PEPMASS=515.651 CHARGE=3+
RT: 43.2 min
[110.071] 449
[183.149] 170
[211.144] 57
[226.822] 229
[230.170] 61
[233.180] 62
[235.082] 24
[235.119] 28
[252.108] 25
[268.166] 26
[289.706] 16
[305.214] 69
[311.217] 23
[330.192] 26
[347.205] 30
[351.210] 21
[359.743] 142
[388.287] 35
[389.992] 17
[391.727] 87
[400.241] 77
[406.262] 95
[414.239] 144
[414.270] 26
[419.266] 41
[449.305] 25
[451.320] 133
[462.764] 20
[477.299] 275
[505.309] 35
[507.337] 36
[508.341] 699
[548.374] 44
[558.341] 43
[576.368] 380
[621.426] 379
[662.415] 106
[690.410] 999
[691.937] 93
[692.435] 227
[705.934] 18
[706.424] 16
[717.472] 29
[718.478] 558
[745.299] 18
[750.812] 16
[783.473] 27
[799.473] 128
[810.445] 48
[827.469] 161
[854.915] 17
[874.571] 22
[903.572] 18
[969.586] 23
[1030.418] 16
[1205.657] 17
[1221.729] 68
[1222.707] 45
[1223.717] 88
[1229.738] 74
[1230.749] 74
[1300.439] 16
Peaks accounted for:
- y1, 451.32
- y2, 508.34
- y3, 621.43
- y3^2, 311.22
- y4, 718.48
- y4^2, 359.74
- y6, 969.59
- b1, 406.26
- b2, 477.30
- b3, 576.37
- b4, 690.41
- b5, 827.47
- b5^2, 414.24
- b6^2, 462.76
- b5-NH3, 810.45
- a2, 449.31
- a3, 548.37
- a4, 662.42
- a5, 799.47
- int(PL-CO), 183.15
- int(PL), 211.14
- int(HP), 235.12
- int(NH), 252.11
- int(PLG), 268.17
- imm H, 110.07
- tag ion, 305.21
Putative peptide: [+304.2071]-TAVNHPLGK[+304.2071] (99%)
Molecular formula: C57[13C]14H119N15[15N]4O18 | Intensity explained: 75% | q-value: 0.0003 | Measured neutral mass: 1543.931 Da | Residues the ladder does not order: none

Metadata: Peptides were generated by digestion with trypsin. Instrument | Orbitrap Fusion Lumos.